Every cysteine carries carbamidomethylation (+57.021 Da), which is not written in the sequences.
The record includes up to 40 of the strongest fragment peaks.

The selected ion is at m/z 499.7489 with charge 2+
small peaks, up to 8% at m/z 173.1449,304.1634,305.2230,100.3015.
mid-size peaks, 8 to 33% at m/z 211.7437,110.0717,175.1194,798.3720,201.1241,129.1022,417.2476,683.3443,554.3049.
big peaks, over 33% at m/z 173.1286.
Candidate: SLDEHLER, probability 99%
Modified residues: none | Molecular formula: C41H67N13O16 | Bonds covered: 6 of 7 | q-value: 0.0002 | Observed mass: 997.483 Da | Residues whose order the peaks leave open: S1-L2
Explained peaks:
110.07,imm. H
173.13,a2
175.12,y1
201.12,b2
304.16,y2
417.25,y3
554.30,y4
683.34,y5
798.37,y6

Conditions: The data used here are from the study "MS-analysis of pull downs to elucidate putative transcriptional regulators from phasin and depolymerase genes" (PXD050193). Origin (species): Cupriavidus necator H16. Conditions of this sample: strain: Re2058/pCB113 (derived from H16); material: promoter pull-down eluate from crude protein extract; medium: mineral salts medium with canola oil and urea; treatment: promoter DNA pull-down. Proteolysis: trypsin. MS/MS acquired on Q Exactive HF. The peak lists were processed by MaxQuant, which moves fragments of known charge to their 1+ m/z.